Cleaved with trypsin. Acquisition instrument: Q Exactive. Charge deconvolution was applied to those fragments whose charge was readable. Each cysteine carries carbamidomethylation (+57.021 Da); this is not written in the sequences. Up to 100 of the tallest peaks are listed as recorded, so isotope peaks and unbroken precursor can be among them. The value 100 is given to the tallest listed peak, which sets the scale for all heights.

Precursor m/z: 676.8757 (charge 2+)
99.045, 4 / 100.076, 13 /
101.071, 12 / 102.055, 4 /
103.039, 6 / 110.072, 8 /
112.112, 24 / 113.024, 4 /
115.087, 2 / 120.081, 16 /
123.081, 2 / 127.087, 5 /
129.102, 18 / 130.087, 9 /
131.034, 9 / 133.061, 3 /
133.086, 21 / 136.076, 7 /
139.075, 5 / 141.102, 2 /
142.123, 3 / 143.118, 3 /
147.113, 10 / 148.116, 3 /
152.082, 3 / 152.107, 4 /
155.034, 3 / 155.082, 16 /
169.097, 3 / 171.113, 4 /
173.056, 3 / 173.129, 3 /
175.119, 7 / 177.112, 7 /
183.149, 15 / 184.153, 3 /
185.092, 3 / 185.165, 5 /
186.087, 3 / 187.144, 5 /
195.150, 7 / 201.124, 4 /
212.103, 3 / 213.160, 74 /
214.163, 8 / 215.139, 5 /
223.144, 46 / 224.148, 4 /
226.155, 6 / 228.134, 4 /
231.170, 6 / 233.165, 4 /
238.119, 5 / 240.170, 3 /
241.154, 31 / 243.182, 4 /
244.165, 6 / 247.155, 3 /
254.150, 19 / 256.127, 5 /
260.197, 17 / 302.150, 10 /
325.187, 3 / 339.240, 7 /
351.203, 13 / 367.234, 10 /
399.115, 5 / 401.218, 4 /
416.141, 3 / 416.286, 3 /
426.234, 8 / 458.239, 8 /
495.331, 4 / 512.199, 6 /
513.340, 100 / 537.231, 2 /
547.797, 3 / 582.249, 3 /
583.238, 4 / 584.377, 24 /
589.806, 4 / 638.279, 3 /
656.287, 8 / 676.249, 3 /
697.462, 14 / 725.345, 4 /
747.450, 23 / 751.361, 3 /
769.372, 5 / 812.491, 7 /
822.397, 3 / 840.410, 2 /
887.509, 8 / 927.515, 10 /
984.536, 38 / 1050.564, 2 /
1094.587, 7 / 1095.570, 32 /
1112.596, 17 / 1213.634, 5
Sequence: [+26.0157]-ITQGDDLAPGVLK
Reliability: probable, 85%
Not ruled out: none
Precursor mass error: +1.6 ppm | Explained intensity: 65% | Bond coverage: 11 of 12 | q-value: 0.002 | Residues the ladder does not order: G10-V11
Fragment annotation: [(101.07, "Imm-Q"), (112.11, "a1"), (127.09, "int. PG-28"), (129.10, "y1-18"), (130.09, "y1-17"), (141.10, "int. AP-28"), (147.11, "y1"), (148.12, "y1 isotope"), (155.08, "int. PG"), (169.10, "int. AP"), (173.06, "int. GD"), (186.09, "int. QG"), (213.16, "a2"), (214.16, "a2 isotope"), (223.14, "b2-18"), (224.15, "b2-18 isotope"), (241.15, "b2"), (254.15, "int. PGV"), (260.20, "y2"), (325.19, "int. APGV"), (351.20, "b3-18"), (367.23, "int. PGVL"), (416.14, "int. QGDD"), (416.29, "y4"), (426.23, "b4"), (513.34, "y5"), (547.80, "y11-18^2"), (584.38, "y6"), (638.28, "b6-18"), (656.29, "b6"), (697.46, "y7"), (751.36, "b7-18"), (769.37, "b7"), (812.49, "y8"), (822.40, "b8-18"), (840.41, "b8"), (927.52, "y9"), (984.54, "y10"), (1094.59, "y11-18"), (1095.57, "y11-17"), (1112.60, "y11"), (1213.63, "y12")]